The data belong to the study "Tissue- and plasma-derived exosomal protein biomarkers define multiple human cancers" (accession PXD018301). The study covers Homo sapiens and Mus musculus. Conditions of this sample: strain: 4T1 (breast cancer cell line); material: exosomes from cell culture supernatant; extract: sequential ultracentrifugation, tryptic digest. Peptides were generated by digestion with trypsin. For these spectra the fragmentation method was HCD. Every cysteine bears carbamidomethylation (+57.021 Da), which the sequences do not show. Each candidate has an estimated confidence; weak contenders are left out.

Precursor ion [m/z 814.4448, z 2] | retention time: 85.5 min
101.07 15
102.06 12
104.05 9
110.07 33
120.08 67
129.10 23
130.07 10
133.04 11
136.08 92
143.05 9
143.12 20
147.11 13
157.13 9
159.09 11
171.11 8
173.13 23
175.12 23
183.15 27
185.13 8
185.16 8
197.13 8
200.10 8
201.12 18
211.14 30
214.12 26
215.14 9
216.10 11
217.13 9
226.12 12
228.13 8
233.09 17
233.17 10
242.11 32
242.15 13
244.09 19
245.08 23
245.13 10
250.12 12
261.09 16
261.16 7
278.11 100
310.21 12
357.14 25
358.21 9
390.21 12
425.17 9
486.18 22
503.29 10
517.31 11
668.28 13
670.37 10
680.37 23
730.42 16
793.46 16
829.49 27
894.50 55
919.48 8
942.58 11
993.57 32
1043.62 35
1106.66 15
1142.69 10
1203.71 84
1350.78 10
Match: YNFPLVTLYATLGR
Conf.: very high
Other possibilities: -
Formula: C78H118N18O20; Monoisotopic mass: 1626.8770 Da; Precursor mass error: -1.2 ppm; Share of listed intensity explained: 57%; Backbone bonds with an ion: 9 of 13; Observed mass: 1626.875 Da; Residues the ladder does not order: Y1-N2, A10-G13
Fragment annotation: 120.08 -> imm F, 136.08 -> imm Y, 143.12 -> int. LG-CO, 171.11 -> int. LG, 173.13 -> int. VT-CO, 175.12 -> y1, 183.15 -> int. PL-CO, 197.13 -> int. TL-H2O, 201.12 -> int. VT, 211.14 -> int. PL, 215.14 -> int. TL, 217.13 -> int. FP-CO, 245.13 -> int. FP, 250.12 -> a2, 261.09 -> b2-NH3, 278.11 -> b2, 310.21 -> int. PLV, 358.21 -> int. FPL, 517.31 -> y5, 680.37 -> y6, 793.46 -> y7, 894.50 -> y8, 993.57 -> y9, 1106.66 -> y10, 1203.71 -> y11, 1350.78 -> y12